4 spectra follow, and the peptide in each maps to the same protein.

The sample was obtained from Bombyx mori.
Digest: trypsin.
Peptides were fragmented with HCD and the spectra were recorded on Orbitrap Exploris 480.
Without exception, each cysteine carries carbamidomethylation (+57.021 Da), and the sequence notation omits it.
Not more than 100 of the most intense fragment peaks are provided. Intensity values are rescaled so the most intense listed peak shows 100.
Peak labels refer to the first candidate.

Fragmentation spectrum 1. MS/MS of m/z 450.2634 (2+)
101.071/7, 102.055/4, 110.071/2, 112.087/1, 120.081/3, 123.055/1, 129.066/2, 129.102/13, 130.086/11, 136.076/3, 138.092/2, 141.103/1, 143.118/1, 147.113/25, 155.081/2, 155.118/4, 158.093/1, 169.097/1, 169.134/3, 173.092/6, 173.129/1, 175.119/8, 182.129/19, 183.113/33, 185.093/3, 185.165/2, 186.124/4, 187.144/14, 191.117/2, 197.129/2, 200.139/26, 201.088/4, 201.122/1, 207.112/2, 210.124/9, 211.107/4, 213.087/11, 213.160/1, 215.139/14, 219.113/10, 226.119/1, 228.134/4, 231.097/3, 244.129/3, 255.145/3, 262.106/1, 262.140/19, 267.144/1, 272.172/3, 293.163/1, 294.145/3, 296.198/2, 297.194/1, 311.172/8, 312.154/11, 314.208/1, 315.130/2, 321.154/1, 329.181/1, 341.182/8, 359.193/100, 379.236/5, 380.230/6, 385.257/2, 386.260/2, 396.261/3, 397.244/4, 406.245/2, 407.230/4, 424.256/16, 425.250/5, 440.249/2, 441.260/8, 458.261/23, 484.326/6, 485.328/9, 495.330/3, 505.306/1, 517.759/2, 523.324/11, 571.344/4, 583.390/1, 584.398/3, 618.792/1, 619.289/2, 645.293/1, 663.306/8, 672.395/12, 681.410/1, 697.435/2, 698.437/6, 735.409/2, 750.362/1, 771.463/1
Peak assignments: [(101.07, "a_1"), (129.10, "y_1-H2O"), (130.09, "y_1-NH3"), (147.11, "y_1"), (169.13, "int(VP-CO)"), (173.13, "int(VT-CO)"), (183.11, "int(VT-H2O)"), (185.09, "int(PD-CO)"), (185.17, "int(LV-CO)"), (187.14, "int(TL-CO)"), (197.13, "int(VP)"), (200.14, "a_2"), (201.12, "int(VT)"), (210.12, "b_2-H2O"), (211.11, "b_2-NH3"), (213.09, "int(PD)"), (213.16, "int(LV)"), (215.14, "int(TL)"), (228.13, "b_2"), (244.13, "y_2-H2O"), (262.14, "y_2"), (296.20, "int(VTL-H2O)"), (311.17, "b_3-H2O"), (312.15, "b_3-NH3"), (314.21, "int(VTL)"), (329.18, "b_3"), (341.18, "y_3-H2O"), (359.19, "y_3"), (424.26, "b_4-H2O"), (440.25, "y_4-H2O"), (441.26, "precursor-H2O²⁺"), (458.26, "y_4"), (523.32, "b_5-H2O"), (571.34, "y_5"), (672.40, "y_6"), (735.41, "b_7-H2O"), (771.46, "y_7")]
Peptide call: QVTLVPDK
P(correct): 99%
Likely co-fragmented peptide: AENVVLPR/2 at m/z 449.26, with y_1 175.12, b_2 201.09, y_2 272.17, b_3 315.13, y_3 385.26, y_4 484.33, y_5 583.39, y_6 697.44

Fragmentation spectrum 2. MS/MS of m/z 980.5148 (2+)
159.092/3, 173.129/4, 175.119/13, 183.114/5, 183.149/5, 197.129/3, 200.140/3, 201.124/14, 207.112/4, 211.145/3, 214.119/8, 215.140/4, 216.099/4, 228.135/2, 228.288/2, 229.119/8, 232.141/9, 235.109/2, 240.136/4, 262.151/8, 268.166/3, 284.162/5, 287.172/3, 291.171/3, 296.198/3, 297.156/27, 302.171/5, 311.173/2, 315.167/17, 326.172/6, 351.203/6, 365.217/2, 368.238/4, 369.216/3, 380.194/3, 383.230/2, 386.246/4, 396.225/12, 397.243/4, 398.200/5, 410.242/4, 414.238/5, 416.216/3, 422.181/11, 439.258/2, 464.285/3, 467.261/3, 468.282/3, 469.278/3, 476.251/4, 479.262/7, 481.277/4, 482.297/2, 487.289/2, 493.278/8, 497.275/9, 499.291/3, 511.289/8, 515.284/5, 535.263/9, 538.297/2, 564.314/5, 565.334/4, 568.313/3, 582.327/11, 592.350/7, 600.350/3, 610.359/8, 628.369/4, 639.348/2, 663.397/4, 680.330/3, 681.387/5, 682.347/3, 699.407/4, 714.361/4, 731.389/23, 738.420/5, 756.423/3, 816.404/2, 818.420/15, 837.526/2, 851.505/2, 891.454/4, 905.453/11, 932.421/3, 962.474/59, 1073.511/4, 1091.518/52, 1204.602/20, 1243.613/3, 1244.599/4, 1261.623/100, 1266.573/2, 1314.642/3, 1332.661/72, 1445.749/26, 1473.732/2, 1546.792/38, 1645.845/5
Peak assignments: [(173.13, "int(VT-CO)"), (175.12, "y_1"), (183.11, "int(VT-H2O)"), (197.13, "int(PV)"), (201.12, "int(VT)"), (214.12, "b_3"), (215.14, "int(TL)"), (262.15, "y_2"), (284.16, "int(SPV)"), (287.17, "a_4"), (297.16, "b_4-H2O"), (302.17, "int(TVT)"), (315.17, "b_4"), (396.23, "b_5-H2O"), (397.24, "int(SPVL)"), (414.24, "b_5"), (422.18, "y_3"), (487.29, "a_6"), (497.28, "b_6-H2O"), (515.28, "b_6"), (535.26, "y_4"), (610.36, "b_7-H2O"), (628.37, "b_7"), (699.41, "b_8"), (714.36, "y_6-NH3"), (731.39, "y_6"), (738.42, "b_9-H2O"), (756.42, "b_9"), (818.42, "y_7"), (851.51, "b_10-H2O"), (905.45, "y_8"), (962.47, "y_9"), (1073.51, "y_10-H2O"), (1091.52, "y_10"), (1204.60, "y_11"), (1243.61, "y_12-H2O"), (1244.60, "y_12-NH3"), (1261.62, "y_12"), (1314.64, "y_13-H2O"), (1332.66, "y_13"), (1445.75, "y_14"), (1546.79, "y_15")]
Peptide call: GGVTVTLAGLEGSSPVLCSR
P(correct): 99%

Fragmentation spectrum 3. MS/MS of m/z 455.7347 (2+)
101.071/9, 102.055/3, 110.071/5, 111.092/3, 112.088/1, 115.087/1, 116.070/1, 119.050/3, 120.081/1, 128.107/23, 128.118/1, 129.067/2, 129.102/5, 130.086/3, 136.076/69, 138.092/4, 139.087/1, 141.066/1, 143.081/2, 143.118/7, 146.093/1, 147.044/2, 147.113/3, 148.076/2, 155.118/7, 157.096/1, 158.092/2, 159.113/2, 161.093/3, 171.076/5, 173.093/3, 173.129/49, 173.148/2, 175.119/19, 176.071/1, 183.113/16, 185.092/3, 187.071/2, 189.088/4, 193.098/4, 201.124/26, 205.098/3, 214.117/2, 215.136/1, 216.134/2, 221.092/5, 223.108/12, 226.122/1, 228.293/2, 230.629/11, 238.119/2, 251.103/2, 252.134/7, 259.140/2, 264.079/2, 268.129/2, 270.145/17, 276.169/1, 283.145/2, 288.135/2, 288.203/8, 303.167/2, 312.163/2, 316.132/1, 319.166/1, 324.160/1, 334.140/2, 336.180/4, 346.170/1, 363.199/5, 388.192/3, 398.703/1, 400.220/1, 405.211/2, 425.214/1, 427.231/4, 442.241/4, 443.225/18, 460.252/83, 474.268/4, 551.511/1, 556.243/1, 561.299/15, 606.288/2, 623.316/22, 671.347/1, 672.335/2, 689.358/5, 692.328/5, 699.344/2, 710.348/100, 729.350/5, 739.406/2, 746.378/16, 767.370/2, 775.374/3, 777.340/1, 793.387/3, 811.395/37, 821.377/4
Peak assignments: [(112.09, "immonium R-NH3"), (136.08, "immonium Y"), (157.10, "int(PS-CO)"), (158.09, "y_1-NH3"), (161.09, "int(TS-CO)"), (171.08, "int(TS-H2O)"), (173.13, "a_2"), (175.12, "y_1"), (183.11, "b_2-H2O"), (185.09, "int(PS)"), (189.09, "int(TS)"), (201.12, "b_2"), (223.11, "int(SY-CO)"), (230.63, "y_4²⁺"), (251.10, "int(SY)"), (259.14, "y_2-NH3"), (270.15, "b_3-H2O"), (276.17, "y_2"), (312.16, "y_5²⁺"), (346.17, "y_3-NH3"), (363.20, "y_3"), (442.24, "y_4-H2O"), (443.23, "y_4-NH3"), (460.25, "y_4"), (606.29, "y_5-NH3"), (623.32, "y_5"), (710.35, "y_6"), (793.39, "y_7-H2O"), (811.40, "y_7")]
Peptide call: VTSYPSTR
P(correct): 99%
Likely co-fragmented peptide: YGQSGEIR/2 at m/z 455.23, with b_2 221.09, y_2 288.20, y_4 474.27, y_5 561.30, y_6 689.36, y_7 746.38

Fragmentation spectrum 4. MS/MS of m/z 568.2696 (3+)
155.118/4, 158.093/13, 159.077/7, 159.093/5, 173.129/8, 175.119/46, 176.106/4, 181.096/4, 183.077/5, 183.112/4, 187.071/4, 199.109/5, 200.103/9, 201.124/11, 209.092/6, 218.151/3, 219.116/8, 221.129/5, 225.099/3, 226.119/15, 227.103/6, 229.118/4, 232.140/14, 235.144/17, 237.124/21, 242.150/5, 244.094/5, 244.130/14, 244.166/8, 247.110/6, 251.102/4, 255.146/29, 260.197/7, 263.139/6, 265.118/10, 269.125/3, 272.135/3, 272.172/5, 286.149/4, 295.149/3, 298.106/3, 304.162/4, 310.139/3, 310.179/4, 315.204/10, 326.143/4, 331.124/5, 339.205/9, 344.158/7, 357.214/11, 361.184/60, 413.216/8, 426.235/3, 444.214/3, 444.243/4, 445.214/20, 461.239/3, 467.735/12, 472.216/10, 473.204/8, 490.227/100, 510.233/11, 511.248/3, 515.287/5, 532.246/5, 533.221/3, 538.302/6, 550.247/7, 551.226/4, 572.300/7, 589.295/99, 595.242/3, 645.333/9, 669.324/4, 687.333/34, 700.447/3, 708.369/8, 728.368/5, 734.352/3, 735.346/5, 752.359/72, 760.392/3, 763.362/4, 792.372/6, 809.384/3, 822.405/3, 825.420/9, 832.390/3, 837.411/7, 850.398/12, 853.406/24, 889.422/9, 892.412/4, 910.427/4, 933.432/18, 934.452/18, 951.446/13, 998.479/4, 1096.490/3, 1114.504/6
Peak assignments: [(158.09, "y_1-NH3"), (159.08, "int(SA)"), (173.13, "int(LS-CO)"), (175.12, "y_1"), (181.10, "y_3²⁺"), (183.11, "int(LS-H2O)"), (187.07, "int(EG)"), (201.12, "int(LS)"), (226.12, "b_2-H2O"), (227.10, "b_2-NH3"), (229.12, "int(VE)"), (235.14, "int(YV-CO)"), (237.12, "int(YT-CO)"), (244.09, "int(AGD)"), (244.13, "b_2"), (247.11, "int(YT-H2O)"), (263.14, "int(YV)"), (265.12, "int(YT)"), (286.15, "y_2-H2O"), (295.15, "y_5²⁺"), (304.16, "y_2"), (331.12, "int(SAGD)"), (339.21, "b_3-H2O"), (344.16, "y_3-NH3"), (357.21, "b_3"), (361.18, "y_3"), (426.24, "b_4-H2O"), (444.24, "b_4"), (472.22, "y_4-H2O"), (473.20, "y_4-NH3"), (490.23, "y_4"), (515.29, "b_5"), (572.30, "b_6"), (589.30, "y_5"), (669.32, "b_7-H2O"), (687.33, "b_7"), (734.35, "y_6-H2O"), (752.36, "y_6"), (822.41, "a_8"), (832.39, "b_8-H2O"), (850.40, "b_8"), (853.41, "y_7"), (933.43, "b_9-H2O"), (951.45, "b_9"), (1096.49, "b_10-H2O"), (1114.50, "b_10")]
Peptide call: DKLSAGDYTYVEGER
P(correct): 99%

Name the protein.
DJ-1/PfpI domain-containing protein (100422789, A0A8R2GA95).

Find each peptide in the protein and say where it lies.
GGVTVTLAGLEGSSPVLCSR (58-77), QVTLVPDK (78-85), VTSYPSTR (153-160), DKLSAGDYTYVEGER (161-175).

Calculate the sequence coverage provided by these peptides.
Residue count: 51 covered of 220 total (23%).